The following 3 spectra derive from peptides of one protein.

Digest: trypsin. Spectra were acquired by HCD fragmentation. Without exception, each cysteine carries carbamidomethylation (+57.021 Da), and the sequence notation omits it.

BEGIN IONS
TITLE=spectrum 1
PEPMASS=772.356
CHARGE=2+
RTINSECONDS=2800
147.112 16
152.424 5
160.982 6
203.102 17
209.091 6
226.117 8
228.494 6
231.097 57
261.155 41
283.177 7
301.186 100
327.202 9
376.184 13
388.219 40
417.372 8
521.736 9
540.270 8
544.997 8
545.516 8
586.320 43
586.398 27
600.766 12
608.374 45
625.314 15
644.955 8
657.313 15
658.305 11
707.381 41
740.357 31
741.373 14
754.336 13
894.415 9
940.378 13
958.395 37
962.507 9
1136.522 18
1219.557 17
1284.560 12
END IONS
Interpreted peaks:
- 147.11: y1+
- 203.10: a2+
- 231.10: b2+
- 261.16: y2+
- 376.18: y3+
- 521.74: y9++
- 586.32: y5+
- 600.77: y11++
- 625.31: y12-CH4SO++
- 657.31: y12++
- 740.36: precursor-CH4SO++
- 754.34: b7+
- 940.38: b9-H2O+
- 958.40: b9+
- 1219.56: b12-CH4SO+
Peptide: TEIGTHDGM[+15.9949]PLDNK
Chance of being right: 99%

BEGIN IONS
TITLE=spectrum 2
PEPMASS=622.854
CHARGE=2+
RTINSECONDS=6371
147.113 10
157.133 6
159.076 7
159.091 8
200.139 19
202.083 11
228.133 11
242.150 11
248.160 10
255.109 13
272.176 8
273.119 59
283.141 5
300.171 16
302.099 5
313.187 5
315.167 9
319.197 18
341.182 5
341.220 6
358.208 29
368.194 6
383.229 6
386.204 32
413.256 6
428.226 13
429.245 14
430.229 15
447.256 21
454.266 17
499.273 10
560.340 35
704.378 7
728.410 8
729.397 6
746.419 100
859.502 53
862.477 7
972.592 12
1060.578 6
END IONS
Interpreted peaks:
- 147.11: y1+
- 159.08: b2+
- 159.09: W immonium
- 200.14: int NL-CO
- 202.08: int SN
- 228.13: int NL
- 242.15: int LQ
- 248.16: y2+
- 255.11: b3-H2O+
- 272.18: int IW-CO
- 273.12: b3+
- 300.17: int IW
- 313.19: int LQA
- 315.17: int SNL
- 319.20: y3+
- 341.22: int NLI
- 358.21: a4+
- 368.19: b4-H2O+
- 386.20: b4+
- 413.26: int LIW
- 428.23: int WLQ
- 429.25: y4-H2O+
- 430.23: y4-NH3+
- 447.26: y4+
- 560.34: y5+
- 728.41: y6-H2O+
- 729.40: y6-NH3+
- 746.42: y6+
- 859.50: y7+
- 972.59: y8+
Peptide: ASNLIWLQATK
Chance of being right: 99%

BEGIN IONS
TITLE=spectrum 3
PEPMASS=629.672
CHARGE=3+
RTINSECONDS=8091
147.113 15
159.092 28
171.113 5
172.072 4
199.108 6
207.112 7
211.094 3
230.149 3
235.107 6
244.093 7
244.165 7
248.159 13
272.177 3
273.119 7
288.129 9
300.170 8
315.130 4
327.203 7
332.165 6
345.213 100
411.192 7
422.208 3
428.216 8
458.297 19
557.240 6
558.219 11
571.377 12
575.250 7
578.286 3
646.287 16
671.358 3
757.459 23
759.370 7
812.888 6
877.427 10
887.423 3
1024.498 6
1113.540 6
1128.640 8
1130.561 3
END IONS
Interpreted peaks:
- 147.11: y1+
- 159.09: W immonium
- 171.11: int PT-CO
- 172.07: int GN
- 199.11: int PT
- 230.15: y2-H2O+
- 244.09: b2+
- 248.16: y2+
- 272.18: int WL-CO
- 273.12: int TGN
- 300.17: int WL
- 315.13: b3+
- 327.20: y3-H2O+
- 332.17: int ALM[+15.9949]
- 345.21: y3+
- 411.19: b4-NH3+
- 428.22: b4+
- 458.30: y4+
- 557.24: b5-H2O+
- 558.22: b5-NH3+
- 571.38: y5+
- 575.25: b5+
- 646.29: b6+
- 757.46: y6+
- 759.37: b7+
- 1128.64: y10+
- 1130.56: b11+
Peptide: QDALM[+15.9949]ALTGNVWLIPTK
Chance of being right: 99%

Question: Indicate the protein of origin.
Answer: NADH dehydrogenase subunit (B9G79_03950, A0A1Z3N5N0, Bdellovibrio bacteriovorus).

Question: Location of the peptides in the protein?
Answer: TEIGTHDGMPLDNK (175-188), ASNLIWLQATK (419-429), QDALMALTGNVWLIPTK (430-446).

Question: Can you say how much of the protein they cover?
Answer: covered=42; length=526 residues; coverage=8%